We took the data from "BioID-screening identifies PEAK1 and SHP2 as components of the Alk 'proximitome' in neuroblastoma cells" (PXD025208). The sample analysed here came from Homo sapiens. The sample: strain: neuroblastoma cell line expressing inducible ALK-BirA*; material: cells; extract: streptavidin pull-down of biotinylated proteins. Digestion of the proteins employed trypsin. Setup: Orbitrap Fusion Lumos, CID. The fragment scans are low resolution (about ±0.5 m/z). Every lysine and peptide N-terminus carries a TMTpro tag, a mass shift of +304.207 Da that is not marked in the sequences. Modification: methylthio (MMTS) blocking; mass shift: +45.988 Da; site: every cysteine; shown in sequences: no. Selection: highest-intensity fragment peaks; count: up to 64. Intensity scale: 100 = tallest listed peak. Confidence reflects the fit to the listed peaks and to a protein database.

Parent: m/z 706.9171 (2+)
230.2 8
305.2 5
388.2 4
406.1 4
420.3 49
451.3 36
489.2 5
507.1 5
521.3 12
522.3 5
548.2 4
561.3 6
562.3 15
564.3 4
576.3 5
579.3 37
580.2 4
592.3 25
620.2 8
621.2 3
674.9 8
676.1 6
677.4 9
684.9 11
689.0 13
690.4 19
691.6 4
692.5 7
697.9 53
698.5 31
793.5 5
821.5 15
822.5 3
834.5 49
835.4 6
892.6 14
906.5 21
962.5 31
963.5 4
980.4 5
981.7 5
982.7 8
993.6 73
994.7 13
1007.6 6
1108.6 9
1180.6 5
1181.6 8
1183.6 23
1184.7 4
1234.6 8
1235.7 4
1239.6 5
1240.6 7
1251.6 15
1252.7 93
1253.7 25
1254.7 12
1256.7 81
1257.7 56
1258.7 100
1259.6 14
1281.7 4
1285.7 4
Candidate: DTALEQK
Conf.: 75%
Next best: n/a
Precursor neutral mass: 1411.820 Da
Peak labels: 451.3 (y1+), 579.3 (y2+), 821.5 (y4+), 892.6 (y5+), 993.6 (y6+), 420.3 (b1+), 521.3 (b2+), 592.3 (b3+), 834.5 (b5+), 962.5 (b6+), 561.3 (y2-H2O+), 562.3 (y2-NH3+), 690.4 (y3-H2O+), 564.3 (a3+), 677.4 (a4+), 697.9 (parent-H2O++), 522.3 (b2+ isotope), 580.2 (y2+ isotope), 691.6 (y3-H2O+ isotope), 822.5 (y4+ isotope), 835.4 (b5+ isotope), 963.5 (b6+ isotope), 994.7 (y6+ isotope)